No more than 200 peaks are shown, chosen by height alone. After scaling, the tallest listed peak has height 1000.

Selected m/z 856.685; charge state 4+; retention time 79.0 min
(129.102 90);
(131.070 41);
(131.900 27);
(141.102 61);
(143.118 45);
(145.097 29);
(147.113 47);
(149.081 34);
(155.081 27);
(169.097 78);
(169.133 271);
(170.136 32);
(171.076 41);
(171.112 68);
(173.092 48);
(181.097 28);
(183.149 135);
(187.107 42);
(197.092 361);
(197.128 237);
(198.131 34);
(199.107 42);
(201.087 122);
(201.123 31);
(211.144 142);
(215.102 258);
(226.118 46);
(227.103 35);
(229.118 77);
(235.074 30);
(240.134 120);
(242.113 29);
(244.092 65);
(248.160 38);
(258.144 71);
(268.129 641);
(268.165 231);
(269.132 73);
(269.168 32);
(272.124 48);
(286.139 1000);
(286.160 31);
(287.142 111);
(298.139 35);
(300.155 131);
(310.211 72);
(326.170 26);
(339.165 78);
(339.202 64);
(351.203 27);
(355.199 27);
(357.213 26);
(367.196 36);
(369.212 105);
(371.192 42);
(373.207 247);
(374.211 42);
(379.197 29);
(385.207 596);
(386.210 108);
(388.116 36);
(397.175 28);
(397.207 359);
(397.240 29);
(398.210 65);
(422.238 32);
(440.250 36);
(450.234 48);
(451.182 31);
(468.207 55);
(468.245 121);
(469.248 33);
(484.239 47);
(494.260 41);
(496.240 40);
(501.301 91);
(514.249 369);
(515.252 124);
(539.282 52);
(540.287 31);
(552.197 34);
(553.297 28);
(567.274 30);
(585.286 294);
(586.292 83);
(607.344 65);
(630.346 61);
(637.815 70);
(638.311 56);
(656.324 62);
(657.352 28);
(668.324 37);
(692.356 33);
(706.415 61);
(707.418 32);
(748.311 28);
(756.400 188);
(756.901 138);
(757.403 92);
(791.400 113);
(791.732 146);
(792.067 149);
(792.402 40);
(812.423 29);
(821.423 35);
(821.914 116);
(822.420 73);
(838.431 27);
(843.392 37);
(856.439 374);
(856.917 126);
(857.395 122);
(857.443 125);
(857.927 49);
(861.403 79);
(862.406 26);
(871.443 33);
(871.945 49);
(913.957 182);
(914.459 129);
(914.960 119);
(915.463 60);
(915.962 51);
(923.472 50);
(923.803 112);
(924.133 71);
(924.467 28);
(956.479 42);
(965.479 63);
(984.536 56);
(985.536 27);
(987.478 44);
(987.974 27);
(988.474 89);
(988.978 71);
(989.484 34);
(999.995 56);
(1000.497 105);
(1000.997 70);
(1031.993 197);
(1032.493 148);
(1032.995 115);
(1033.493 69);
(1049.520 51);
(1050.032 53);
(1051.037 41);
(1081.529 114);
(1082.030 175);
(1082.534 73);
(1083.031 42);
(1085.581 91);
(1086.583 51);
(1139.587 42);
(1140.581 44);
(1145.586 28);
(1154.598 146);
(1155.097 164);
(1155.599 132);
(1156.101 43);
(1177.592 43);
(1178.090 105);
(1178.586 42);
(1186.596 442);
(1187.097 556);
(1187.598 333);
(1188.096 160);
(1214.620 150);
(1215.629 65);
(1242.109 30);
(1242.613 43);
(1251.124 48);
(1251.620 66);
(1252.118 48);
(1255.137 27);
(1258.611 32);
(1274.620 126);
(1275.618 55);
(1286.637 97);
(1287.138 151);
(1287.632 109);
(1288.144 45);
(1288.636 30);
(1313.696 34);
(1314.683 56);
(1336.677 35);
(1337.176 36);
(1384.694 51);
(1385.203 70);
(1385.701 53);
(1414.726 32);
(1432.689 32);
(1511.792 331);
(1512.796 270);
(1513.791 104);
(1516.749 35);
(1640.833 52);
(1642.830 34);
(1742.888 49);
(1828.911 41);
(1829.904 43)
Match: [Acetyl]-ATAVEAAPVAEPIVSM[Oxidation]STEPTVETKPEEKPEK (confidence 99%)
Mods: acetylation on the N-terminus and oxidation on M16 | Molecular formula: C148H243N35O55S | Monoisotopic mass: 3422.7014 Da | Backbone bonds with an ion: 25 of 31 | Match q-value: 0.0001 | Source protein: H15 domain-containing protein (AXG93_1855s1010, A0A176VLP1) | Taxon: Marchantia polymorpha | Neutral mass: 3422.711 Da | Residues whose order the peaks leave open: A1-T2, P8-V9, P12-I13, K25-E27, P30-E31
Ion assignments: 129.102 y1-H2O | 141.102 internal AP-CO | 143.118 internal AV-CO | 145.097 internal TA-CO | 147.113 y1 | 155.081 internal TA-H2O | 169.097 internal AP | 169.133 internal PV-CO | 170.136 internal PV-CO 13C | 171.112 internal AV | 173.092 internal TA | 181.097 internal PT-H2O | 183.149 internal PI-CO | 187.107 y3 2+ | 197.092 b2-H2O | 197.128 internal PV | 198.131 internal PV 13C | 199.107 internal PT | 201.087 internal EA | 201.123 internal TV | 211.144 internal PI | 215.102 b2 | 227.103 internal EP | 229.118 internal VE | 235.074 internal SM[Oxidation] | 240.134 internal AAP | 258.144 a3 | 268.129 b3-H2O | 268.165 internal APV | 269.132 b3-H2O 13C | 269.168 internal APV 13C | 272.124 internal EAA | 286.139 b3 | 287.142 b3 13C | 298.139 internal AEP | 300.155 internal AVE | 310.211 internal PIV | 339.202 internal AAPV | 355.199 y3-H2O | 357.213 a4 | 367.196 b4-H2O | 371.192 y6-H2O 2+ | 373.207 y3 | 374.211 y3 13C | 385.207 b4 | 386.210 b4 13C | 397.207 internal PVAE | 397.240 internal PIVS | 398.210 internal PVAE 13C | 484.239 internal KPEE | 494.260 internal PVAEP | 496.240 b5-H2O | 501.301 y4 | 514.249 b5 | 515.252 b5 13C | 567.274 b6-H2O | 585.286 b6 | 586.292 b6 13C | 607.344 internal PVAEPI | 630.346 y5 | 656.324 b7 | 657.352 y11 2+ | 756.400 y13 2+ | 756.901 y13 2+ 13C | 757.403 y13 2+ 13C2 | 791.400 y21 3+ | 791.732 y21 3+ 13C | 792.067 y21 3+ 13C2 | 792.402 y21 3+ 13C3 | 838.431 y7-H2O | 871.443 y15 2+ | 871.945 y15 2+ 13C | 923.472 b10 | 924.467 b10 13C | 956.479 y17-CH4SO 2+ | 984.536 y8 | 985.536 y8 13C | 988.474 y17 2+ | 988.978 y17 2+ 13C | 989.484 y17 2+ 13C2 | 999.995 y18-CH4SO 2+ | 1000.497 y18-CH4SO 2+ 13C | 1000.997 y18-CH4SO 2+ 13C2 | 1031.993 y18 2+ | 1032.493 y18 2+ 13C | 1032.995 y18 2+ 13C2 | 1033.493 y18 2+ 13C3 | 1081.529 y19 2+ | 1082.030 y19 2+ 13C | 1082.534 y19 2+ 13C2 | 1083.031 y19 2+ 13C3 | 1085.581 y9 | 1086.583 y9 13C | 1154.598 y21-CH4SO 2+ | 1155.097 y21-CH4SO 2+ 13C | 1155.599 y21-CH4SO 2+ 13C2 | 1156.101 y21-CH4SO 2+ 13C3 | 1177.592 y21-H2O 2+ | 1178.090 y21-NH3 2+ | 1178.586 y21-NH3 2+ 13C | 1186.596 y21 2+ | 1187.097 y21 2+ 13C | 1187.598 y21 2+ 13C2 | 1188.096 y21 2+ 13C3 | 1214.620 y10 | 1215.629 y10 13C | 1242.109 y22-H2O 2+ | 1242.613 y22-H2O 2+ 13C | 1251.124 y22 2+ | 1251.620 y22 2+ 13C | 1252.118 y22 2+ 13C2 | 1286.637 y23 2+ | 1287.138 y23 2+ 13C | 1287.632 y23 2+ 13C2 | 1288.144 y23 2+ 13C3 | 1313.696 y11 | 1384.694 y25 2+ | 1385.203 y25 2+ 13C | 1385.701 y25 2+ 13C2 | 1414.726 y12 | 1511.792 y13 | 1512.796 y13 13C | 1513.791 y13 13C2 | 1640.833 y14 | 1828.911 y16 | 1829.904 y16 13C

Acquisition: The sample material stems from Marchantia polymorpha. Proteolysis was carried out with trypsin. The fragmentation method was HCD, and the measurements were made on Orbitrap Exploris 480.